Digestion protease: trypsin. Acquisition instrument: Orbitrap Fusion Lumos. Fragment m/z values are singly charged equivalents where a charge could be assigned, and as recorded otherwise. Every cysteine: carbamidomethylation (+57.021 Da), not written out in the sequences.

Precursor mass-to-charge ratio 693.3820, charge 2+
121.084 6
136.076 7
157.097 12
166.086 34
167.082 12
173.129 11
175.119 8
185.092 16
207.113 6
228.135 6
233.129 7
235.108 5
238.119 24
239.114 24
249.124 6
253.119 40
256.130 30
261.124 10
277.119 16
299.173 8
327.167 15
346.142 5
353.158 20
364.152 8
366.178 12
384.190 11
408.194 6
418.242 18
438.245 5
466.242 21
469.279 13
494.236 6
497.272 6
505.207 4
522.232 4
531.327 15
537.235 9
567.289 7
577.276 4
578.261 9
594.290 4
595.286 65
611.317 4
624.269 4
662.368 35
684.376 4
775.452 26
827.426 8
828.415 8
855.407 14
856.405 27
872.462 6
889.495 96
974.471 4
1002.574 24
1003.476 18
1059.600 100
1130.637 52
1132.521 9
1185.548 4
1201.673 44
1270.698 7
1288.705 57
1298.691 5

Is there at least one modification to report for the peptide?
No.

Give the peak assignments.
157.097: a2
167.082: b2-H2O
175.119: y1
185.092: b2
228.135: a3
238.119: b3-H2O
256.130: b3
299.173: a4
327.167: b4
366.178: b5-H2O
384.190: b5
418.242: y4
469.279: a6
497.272: b6
531.327: y5
594.290: b7-NH3
611.317: b7
662.368: y6
684.376: precursor-H2O++
775.452: y7
872.462: y8-NH3
889.495: y8
1002.574: y9
1059.600: y10
1130.637: y11
1201.673: y12
1270.698: y13-H2O
1288.705: y13

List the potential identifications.
PSAAGINLMIGSVR [99%]

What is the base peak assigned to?
m/z 1059.600 corresponds to y10, i.e. the last 10 residues (GINLMIGSVR), charge 1+.